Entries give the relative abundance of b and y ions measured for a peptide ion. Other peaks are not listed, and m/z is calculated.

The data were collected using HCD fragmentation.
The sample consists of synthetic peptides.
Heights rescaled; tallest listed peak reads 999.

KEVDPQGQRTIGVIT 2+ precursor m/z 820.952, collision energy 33
120.066 30 y1
233.150 80 y2
258.145 110 b2
357.213 150 b3
472.240 589 b4
519.770 20 b9²⁺
570.294 30 b10²⁺
585.336 30 y11²⁺
626.836 40 b11²⁺
655.347 130 b12²⁺
697.352 20 b6
704.881 260 b13²⁺
759.472 30 y7
761.423 170 b14²⁺
944.552 90 y9
1072.611 40 y10
1169.664 999 y11
1284.691 80 y12
1383.759 60 y13

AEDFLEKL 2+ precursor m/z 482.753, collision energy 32
132.102 140 y1
201.087 999 b2
260.197 969 y2
316.114 629 b3
389.239 500 y3
502.324 290 y4
649.392 290 y5
764.419 819 y6
893.461 240 y7

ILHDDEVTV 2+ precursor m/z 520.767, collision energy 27
110.071 20 imm H
118.086 320 y1
219.134 859 y2
227.175 30 b2
362.169 30 b6²⁺
364.234 60 b3
411.703 30 b7²⁺
462.227 190 b8²⁺
479.261 30 b4
594.288 50 b5
723.331 549 b6
822.399 999 b7
923.447 290 b8

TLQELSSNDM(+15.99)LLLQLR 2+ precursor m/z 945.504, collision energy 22
175.119 260 y1
215.139 90 b2
288.203 450 y2
343.198 210 b3
416.262 829 y3
472.240 410 b4
529.346 709 y4
585.324 470 b5
642.430 290 y5
653.345 20 y11²⁺
672.356 230 b6
709.887 30 y12²⁺
755.514 120 y6
759.388 50 b7
774.409 40 y13²⁺
838.438 659 y14²⁺
873.431 50 b8
894.980 20 y15²⁺
902.549 100 y7
988.458 50 b9
1017.576 200 y8
1131.619 230 y9
1135.494 60 b10
1218.651 519 y10
1248.578 120 b11
1305.683 999 y11
1361.662 240 b12
1418.767 270 y12
1474.746 210 b13
1547.810 220 y13
1602.804 110 b14
1675.868 30 y14
1715.888 90 b15

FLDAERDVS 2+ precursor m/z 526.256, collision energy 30
106.050 50 y1
261.160 190 b2
376.187 70 b3
424.201 30 b7²⁺
476.246 40 y4
605.289 70 y5
676.326 210 y6
791.353 999 y7
847.394 60 b7
904.437 140 y8
946.463 20 b8

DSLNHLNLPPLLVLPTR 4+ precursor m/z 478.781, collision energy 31
175.119 90 y1
187.113 20 y3²⁺
203.066 30 b2
243.655 50 y4²⁺
276.167 40 y2
373.219 999 y3
397.693 40 b7²⁺
454.235 190 b8²⁺
486.303 569 y4
502.762 559 b9²⁺
503.326 50 y9²⁺
551.288 569 b10²⁺
567.252 40 b5
585.372 490 y5
607.830 300 b11²⁺
664.372 130 b12²⁺
680.336 50 b6
698.456 120 y6
794.379 200 b7
907.463 789 b8
1004.516 40 b9
1214.653 210 b11
1327.737 60 b12